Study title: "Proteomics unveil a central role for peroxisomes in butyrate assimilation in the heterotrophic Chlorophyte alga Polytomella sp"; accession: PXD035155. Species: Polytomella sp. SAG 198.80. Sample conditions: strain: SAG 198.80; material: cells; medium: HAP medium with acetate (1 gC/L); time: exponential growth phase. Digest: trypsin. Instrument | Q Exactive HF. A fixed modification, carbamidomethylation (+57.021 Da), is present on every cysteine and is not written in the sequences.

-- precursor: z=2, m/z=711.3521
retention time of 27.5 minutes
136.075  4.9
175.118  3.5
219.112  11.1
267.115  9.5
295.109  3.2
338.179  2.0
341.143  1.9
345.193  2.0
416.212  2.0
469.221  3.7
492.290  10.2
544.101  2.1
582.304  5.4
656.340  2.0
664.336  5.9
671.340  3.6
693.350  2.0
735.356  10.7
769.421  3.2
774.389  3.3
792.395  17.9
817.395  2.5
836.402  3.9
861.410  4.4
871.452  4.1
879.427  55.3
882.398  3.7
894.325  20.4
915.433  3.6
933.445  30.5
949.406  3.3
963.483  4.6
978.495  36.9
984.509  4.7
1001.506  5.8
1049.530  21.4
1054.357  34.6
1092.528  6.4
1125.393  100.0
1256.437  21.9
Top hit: GSDLAVSGAGDGFIR - high
Monoisotopic mass: 1420.6947 Da
Precursor error: -3.5 ppm
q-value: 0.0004
Neutral mass: 1420.690 Da
Residues the ladder does not order: G1-L4, G8-A9, G10-D11, G12-I14
Peak assignments:
y1: 175.12
y4: 492.29
y6: 664.34
y8-H2O: 774.39
y8: 792.40
y9-H2O: 861.41
y9: 879.43
y10: 978.50
y11: 1049.53